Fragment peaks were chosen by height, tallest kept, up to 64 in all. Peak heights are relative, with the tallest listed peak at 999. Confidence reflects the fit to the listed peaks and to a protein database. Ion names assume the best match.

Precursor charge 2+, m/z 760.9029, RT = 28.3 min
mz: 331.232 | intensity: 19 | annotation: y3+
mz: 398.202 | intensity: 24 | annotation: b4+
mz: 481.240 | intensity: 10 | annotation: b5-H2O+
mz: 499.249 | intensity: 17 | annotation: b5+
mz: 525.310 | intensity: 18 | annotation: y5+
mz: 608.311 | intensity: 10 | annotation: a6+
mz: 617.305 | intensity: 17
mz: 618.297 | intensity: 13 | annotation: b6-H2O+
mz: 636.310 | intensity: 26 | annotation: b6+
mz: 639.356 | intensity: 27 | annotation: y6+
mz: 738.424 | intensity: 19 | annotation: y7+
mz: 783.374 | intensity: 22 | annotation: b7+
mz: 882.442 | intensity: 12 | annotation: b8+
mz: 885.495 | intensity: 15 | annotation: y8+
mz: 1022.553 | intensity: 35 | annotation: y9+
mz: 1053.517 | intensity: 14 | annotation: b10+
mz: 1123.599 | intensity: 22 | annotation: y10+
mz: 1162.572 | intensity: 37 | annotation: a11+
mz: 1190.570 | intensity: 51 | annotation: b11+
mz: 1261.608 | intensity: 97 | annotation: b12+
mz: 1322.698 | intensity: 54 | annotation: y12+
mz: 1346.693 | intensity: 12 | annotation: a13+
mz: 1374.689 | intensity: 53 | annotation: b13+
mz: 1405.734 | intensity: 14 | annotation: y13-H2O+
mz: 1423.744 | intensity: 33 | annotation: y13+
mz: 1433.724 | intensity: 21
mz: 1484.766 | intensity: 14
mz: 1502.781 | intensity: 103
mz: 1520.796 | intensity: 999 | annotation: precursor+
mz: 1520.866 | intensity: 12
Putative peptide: PTAQTHFVNGHALK
Match confidence: 99%
PTMs: none | Formula: C68H105N21O19 | Monoisotopic mass: 1519.7896 Da | Precursor error: +1.1 ppm | Cleavages seen: 12 of 13 | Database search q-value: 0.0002 | Source protein: Peptide methionine sulfoxide reductase MsrA 1 (msrA1, Q9A9I6) | Location: 25-38 | Species: Caulobacter vibrioides | Order not shown by the fragments: A3-Q4

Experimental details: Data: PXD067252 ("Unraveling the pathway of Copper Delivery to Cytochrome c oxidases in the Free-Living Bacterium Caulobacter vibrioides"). This sample is of Caulobacter vibrioides NA1000 origin. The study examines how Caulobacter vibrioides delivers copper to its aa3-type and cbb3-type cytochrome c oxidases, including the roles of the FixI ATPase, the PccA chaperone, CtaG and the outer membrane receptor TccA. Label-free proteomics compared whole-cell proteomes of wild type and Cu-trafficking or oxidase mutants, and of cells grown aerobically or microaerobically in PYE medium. Digestion enzyme: trypsin. MS/MS acquired on timsTOF Pro.